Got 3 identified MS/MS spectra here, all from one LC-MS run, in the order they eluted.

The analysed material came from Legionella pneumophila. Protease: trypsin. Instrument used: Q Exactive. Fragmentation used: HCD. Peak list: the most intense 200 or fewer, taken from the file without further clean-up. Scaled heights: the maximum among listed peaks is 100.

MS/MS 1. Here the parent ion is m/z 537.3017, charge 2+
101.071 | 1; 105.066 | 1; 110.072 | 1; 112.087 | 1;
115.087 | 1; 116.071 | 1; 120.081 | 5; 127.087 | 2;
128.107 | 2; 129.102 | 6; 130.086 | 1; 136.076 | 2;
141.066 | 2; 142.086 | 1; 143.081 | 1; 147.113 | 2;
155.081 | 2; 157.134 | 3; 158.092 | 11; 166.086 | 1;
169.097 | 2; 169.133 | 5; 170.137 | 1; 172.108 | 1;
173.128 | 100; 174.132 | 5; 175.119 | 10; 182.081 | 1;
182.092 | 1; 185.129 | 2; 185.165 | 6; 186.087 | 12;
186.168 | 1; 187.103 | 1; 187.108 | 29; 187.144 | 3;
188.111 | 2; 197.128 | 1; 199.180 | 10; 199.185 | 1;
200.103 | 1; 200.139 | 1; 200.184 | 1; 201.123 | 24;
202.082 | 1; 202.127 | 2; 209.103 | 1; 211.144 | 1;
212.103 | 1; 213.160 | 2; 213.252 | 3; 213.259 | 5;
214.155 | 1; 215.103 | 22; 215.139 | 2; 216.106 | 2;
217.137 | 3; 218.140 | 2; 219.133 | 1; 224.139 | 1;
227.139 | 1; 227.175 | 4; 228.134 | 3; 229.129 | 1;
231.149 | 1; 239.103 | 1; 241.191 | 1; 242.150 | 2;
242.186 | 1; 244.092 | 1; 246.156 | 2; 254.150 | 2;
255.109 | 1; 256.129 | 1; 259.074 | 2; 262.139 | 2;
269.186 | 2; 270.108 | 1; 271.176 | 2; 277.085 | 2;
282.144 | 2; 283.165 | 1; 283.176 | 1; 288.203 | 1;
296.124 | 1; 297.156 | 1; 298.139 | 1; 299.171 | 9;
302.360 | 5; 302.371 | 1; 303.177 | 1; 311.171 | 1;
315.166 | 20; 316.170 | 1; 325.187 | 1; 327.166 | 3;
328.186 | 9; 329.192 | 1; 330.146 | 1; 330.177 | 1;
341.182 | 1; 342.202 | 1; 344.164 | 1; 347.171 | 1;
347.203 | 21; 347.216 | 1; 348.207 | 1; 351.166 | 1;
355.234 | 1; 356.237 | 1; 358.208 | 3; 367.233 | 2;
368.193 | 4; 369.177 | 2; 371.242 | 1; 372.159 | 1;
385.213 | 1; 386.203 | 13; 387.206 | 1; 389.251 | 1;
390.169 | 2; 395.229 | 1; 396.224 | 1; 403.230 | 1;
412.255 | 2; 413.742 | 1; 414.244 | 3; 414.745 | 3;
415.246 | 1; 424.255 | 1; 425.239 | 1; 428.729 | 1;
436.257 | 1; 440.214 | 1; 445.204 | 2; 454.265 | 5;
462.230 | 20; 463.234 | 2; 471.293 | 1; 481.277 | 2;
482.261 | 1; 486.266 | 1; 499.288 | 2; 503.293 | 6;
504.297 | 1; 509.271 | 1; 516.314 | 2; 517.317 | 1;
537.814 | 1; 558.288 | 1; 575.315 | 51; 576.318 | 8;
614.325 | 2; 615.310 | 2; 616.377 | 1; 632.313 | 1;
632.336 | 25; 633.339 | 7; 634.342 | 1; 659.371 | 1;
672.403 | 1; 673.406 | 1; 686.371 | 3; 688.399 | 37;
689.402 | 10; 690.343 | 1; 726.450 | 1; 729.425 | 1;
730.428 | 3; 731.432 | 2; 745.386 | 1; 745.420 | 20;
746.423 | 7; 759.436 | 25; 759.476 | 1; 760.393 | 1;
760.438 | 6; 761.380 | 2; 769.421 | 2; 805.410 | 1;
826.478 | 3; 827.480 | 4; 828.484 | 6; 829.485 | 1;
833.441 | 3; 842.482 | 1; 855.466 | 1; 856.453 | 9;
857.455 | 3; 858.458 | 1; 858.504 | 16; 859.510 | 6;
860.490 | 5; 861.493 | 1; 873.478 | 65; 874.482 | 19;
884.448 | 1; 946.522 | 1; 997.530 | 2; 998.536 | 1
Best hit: SINALIDTAR
Match confidence: 99%
Monoisotopic mass: 1072.5877 Da; Precursor mass error: +1.1 ppm; Bond coverage: 8 of 9
Peak labels: a2 173.128 | y8 873.478 | y5 575.315 | y6 688.399 | y7 759.436 | b2 201.123 | y3 347.203 | b3 315.166 | y4 462.230 | y8+i 874.482 | b4 386.203 | internal NA 186.087 | y1-NH3 158.092 | y1 175.119 | y6+i 689.402 | internal LI-CO 199.180 | y8-NH3 856.453 | internal INA 299.171 | y5+i 576.318 | y7+i 760.438 | a2+i 174.132 | b4-H2O 368.193 | internal LI 227.175 | y8-NH3+i 857.455 | internal IN 228.134 | a4 358.208 | internal AL-CO 157.134 | b5 499.288 | y4+i 463.234 | y2 246.156 | b4-NH3 369.177 | internal AL 185.129 | b2+i 202.127 | y4-NH3 445.204 | b5-H2O 481.277 | internal INAL 412.255 | b4+i 387.206 | y2-NH3 229.129 | y3-H2O 329.192 | y3+i 348.207 | y5-NH3 558.288 | b3-H2O 297.156 | internal IN-CO 200.139 | b3+i 316.170 | y8-NH3+2i 858.458 | b3-NH3 298.139 | b5-NH3 482.261 | a5 471.293 | y8-NH3²⁺ 428.729 | y3-NH3 330.177 | y8-H2O 855.466 | internal LID 342.202 | immonium R-NH3 112.087

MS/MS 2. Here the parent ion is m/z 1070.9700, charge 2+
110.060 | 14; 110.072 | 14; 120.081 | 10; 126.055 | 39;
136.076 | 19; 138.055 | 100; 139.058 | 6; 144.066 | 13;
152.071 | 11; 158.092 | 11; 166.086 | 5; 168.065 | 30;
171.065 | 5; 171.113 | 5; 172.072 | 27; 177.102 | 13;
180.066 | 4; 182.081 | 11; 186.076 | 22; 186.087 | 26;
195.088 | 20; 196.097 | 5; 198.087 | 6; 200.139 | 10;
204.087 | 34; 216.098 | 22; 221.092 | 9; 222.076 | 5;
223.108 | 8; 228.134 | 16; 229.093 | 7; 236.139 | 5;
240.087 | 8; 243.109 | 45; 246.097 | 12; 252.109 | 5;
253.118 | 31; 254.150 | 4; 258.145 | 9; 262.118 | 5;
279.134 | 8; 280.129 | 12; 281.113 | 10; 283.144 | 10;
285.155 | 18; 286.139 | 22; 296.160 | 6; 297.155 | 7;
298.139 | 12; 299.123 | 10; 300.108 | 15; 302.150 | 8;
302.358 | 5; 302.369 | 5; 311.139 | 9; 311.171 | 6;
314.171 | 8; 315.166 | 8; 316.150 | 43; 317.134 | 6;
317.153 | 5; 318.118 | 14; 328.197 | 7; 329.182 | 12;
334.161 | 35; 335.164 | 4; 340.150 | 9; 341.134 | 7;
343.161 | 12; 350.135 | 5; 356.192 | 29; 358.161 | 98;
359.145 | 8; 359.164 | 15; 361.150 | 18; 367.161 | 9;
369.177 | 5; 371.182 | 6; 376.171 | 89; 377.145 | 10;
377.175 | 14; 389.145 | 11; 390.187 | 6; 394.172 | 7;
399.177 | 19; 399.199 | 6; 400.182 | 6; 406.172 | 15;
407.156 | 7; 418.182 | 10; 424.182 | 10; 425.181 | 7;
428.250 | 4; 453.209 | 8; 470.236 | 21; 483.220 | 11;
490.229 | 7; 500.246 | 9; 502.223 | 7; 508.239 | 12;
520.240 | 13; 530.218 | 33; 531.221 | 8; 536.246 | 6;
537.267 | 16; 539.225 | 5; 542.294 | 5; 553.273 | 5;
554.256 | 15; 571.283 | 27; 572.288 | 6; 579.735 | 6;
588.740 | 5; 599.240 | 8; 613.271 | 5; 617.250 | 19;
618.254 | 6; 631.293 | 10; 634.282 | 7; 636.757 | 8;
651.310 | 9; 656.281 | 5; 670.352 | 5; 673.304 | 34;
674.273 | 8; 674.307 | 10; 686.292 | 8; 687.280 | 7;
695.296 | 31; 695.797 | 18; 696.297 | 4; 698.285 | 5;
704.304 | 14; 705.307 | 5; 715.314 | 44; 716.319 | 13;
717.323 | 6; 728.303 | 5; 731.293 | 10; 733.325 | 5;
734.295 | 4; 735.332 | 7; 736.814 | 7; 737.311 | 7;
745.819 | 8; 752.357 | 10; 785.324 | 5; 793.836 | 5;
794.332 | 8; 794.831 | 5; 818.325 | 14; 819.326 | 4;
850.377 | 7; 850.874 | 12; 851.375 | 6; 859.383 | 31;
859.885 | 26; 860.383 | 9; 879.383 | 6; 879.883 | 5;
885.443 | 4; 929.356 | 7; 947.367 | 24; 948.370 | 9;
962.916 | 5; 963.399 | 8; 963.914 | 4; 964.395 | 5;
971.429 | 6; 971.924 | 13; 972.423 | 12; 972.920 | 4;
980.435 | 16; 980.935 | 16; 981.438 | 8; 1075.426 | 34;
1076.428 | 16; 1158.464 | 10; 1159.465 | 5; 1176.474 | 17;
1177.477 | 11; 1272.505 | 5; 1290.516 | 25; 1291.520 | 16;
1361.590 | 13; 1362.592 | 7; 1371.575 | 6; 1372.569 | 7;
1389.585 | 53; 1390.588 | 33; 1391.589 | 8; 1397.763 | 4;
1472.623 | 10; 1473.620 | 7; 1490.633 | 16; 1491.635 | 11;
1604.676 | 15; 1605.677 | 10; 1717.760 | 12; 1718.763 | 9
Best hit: HGGFMSGGSEQTNVTNLGNAY
Match confidence: 99%
Monoisotopic mass: 2139.9280 Da; Precursor mass error: -1.2 ppm; Bond coverage: 19 of 20
Peak labels: b14 1389.585 | internal GNA 243.109 | b11 1075.426 | b5 530.218 | b14+i 1390.588 | b17²⁺ 859.383 | y2 253.118 | b14²⁺ 695.296 | internal LGNA 356.192 | b17²⁺+i 859.885 | b13 1290.516 | b10 947.367 | b2 195.088 | immonium Y 136.076 | b4 399.177 | b6 617.250 | internal NLG 285.155 | b14²⁺+i 695.797 | b12 1176.474 | y5 537.267 | b20²⁺+i 980.935 | b20²⁺ 980.435 | b13+i 1291.520 | b15 1490.633 | b11+i 1076.428 | y4-H2O 406.172 | b16 1604.676 | immonium H 110.072 | b9 818.325 | b20-NH3²⁺ 971.924 | y5-NH3 520.240 | a14 1361.590 | internal TNL 329.182 | b20-NH3²⁺+i 972.423 | b17-NH3²⁺ 850.874 | b17 1717.760 | b15+i 1491.635 | y1 182.081 | b12+i 1177.477 | y7 752.357 | b15-H2O 1472.623 | b16+i 1605.677 | immonium F 120.081 | b12-H2O 1158.464 | y4 424.182 | b8 731.293 | b10+i 948.370 | b17+i 1718.763 | b17²⁺+2i 860.383 | y6 651.310 | y3 367.161 | b7 674.273 | b14-H2O²⁺ 686.292 | b20²⁺+2i 981.438 | b14+2i 1391.589 | internal TNV 315.166 | b5+i 531.221 | b16-NH3²⁺ 794.332 | b15²⁺ 745.819 | b6-H2O 599.240 | b13-H2O²⁺ 636.757 | b17-H2O²⁺ 850.377 | y4-NH3 407.156 | internal TNV-H2O 297.155 | b14-NH3 1372.569 | a14+i 1362.592 | b15-H2O+i 1473.620 | a5 502.223 | b15-H2O²⁺ 736.814 | y6-NH3 634.282 | b15-H2O²⁺+i 737.311 | y7-NH3 735.332 | b10-H2O 929.356 | internal NLGN 399.199 | b20-H2O²⁺ 971.429 | b4+i 400.182 | b6+i 618.254 | b12-H2O²⁺ 579.735 | b14-H2O 1371.575 | a4 371.182 | internal TNL-H2O 311.171 | b18-NH3²⁺ 879.383 | b17-NH3²⁺+i 851.375 | b16-H2O²⁺ 793.836 | b3 252.109 | b12-H2O+i 1159.465 | b18-NH3²⁺+i 879.883 | y3-NH3 350.135 | b16-NH3²⁺+i 794.831 | b13-H2O 1272.505 | b12²⁺ 588.740 | internal GGF 262.118 | internal VTNL 428.250 | b14²⁺+2i 696.297 | b20-NH3²⁺+2i 972.920 | b9+i 819.326

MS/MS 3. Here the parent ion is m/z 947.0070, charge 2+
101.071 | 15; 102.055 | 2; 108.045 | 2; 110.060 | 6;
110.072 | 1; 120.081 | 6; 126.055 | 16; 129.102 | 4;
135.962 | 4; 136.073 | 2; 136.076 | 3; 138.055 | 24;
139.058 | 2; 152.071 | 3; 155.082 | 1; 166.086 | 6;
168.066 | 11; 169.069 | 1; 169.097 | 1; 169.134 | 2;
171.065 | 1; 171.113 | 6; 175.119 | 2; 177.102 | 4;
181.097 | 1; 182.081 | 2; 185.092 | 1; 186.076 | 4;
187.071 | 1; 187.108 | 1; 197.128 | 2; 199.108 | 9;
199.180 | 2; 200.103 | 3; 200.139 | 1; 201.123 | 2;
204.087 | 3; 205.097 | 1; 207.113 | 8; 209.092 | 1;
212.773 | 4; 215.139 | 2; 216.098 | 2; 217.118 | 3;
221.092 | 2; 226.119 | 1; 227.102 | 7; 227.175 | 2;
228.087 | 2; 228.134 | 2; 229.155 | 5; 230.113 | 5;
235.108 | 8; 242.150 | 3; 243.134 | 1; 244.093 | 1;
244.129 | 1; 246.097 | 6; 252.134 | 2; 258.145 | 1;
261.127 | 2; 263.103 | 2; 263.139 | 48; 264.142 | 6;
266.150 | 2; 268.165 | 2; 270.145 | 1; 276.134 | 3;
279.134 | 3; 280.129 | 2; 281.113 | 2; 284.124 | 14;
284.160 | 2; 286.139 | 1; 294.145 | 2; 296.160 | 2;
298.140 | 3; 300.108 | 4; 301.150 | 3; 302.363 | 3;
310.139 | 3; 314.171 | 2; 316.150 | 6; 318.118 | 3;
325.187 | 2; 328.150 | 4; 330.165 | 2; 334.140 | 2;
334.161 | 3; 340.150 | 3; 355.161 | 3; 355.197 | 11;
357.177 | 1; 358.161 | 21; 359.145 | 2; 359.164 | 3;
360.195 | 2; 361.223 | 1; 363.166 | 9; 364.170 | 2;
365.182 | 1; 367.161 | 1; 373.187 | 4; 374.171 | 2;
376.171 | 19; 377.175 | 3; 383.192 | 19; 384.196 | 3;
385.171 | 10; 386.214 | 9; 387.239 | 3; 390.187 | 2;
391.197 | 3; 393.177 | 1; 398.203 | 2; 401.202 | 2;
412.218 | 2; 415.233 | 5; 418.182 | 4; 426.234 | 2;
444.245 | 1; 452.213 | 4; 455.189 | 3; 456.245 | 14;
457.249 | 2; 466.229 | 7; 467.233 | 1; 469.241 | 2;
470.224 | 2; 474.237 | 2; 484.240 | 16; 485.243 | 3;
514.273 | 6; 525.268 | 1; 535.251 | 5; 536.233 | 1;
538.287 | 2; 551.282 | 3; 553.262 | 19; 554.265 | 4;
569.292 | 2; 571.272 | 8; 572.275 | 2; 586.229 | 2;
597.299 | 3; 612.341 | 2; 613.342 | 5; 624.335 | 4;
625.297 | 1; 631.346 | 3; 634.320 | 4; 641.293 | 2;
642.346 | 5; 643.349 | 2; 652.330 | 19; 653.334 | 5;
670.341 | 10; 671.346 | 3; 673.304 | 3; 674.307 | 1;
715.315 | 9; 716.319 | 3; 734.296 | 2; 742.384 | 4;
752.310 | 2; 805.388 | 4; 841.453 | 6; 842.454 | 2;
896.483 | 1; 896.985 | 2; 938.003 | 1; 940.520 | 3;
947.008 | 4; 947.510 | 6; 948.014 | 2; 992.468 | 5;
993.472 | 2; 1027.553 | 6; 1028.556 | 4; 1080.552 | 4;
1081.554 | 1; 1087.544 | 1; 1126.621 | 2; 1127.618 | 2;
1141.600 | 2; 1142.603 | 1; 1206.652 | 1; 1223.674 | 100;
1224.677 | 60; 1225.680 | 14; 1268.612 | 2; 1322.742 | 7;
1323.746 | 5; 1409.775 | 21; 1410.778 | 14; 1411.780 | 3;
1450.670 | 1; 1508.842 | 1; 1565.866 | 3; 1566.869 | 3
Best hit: TPEGVSVPVSVVEVQPNR
Match confidence: 99%
Monoisotopic mass: 1892.0003 Da; Precursor mass error: -0.5 ppm; Bond coverage: 16 of 17
Peak labels: y11 1223.674 | y11+i 1224.677 | y13 1409.775 | b7-H2O 652.330 | internal PEGV 383.192 | b6-H2O 553.262 | b5 484.240 | immonium Q 101.071 | internal PEG 284.124 | y11+2i 1225.680 | y13+i 1410.778 | a5 456.245 | b7 670.341 | b4 385.171 | y3 386.214 | b2 199.108 | b6 571.272 | y12 1322.742 | b5-H2O 466.229 | a2 171.113 | y7 841.453 | parent²⁺+i 947.510 | y9 1027.553 | y4 514.273 | y5 613.342 | b7-H2O+i 653.334 | a7 642.346 | y12+i 1323.746 | b3 328.150 | b6-H2O+i 554.265 | y6 742.384 | parent²⁺ 947.008 | y9+i 1028.556 | y15 1565.866 | y13+2i 1411.780 | y8 940.520 | internal PEGV+i 384.196 | b7+i 671.346 | b5+i 485.243 | y15+i 1566.869 | b3-H2O 310.139 | y11²⁺ 612.341 | b6+i 572.275 | internal PEGVSV 569.292 | y1 175.119 | y17²⁺+i 896.985 | a5+i 457.249 | y7+i 842.454 | immonium E 102.055 | internal SVP-H2O 266.150 | y10 1126.621 | internal PEGVS 470.224 | internal VQP 325.187 | internal SVP 284.160 | y10+i 1127.618 | parent²⁺+2i 948.014 | a7+i 643.349 | y14 1508.842 | internal GVS-H2O 226.119 | b4-H2O 367.161 | y11-NH3 1206.652 | b5-H2O+i 467.233 | internal EGV 286.139 | b2-H2O 181.097 | a4 357.177 | parent-H2O²⁺ 938.003 | y17²⁺ 896.483 | internal GVS 244.129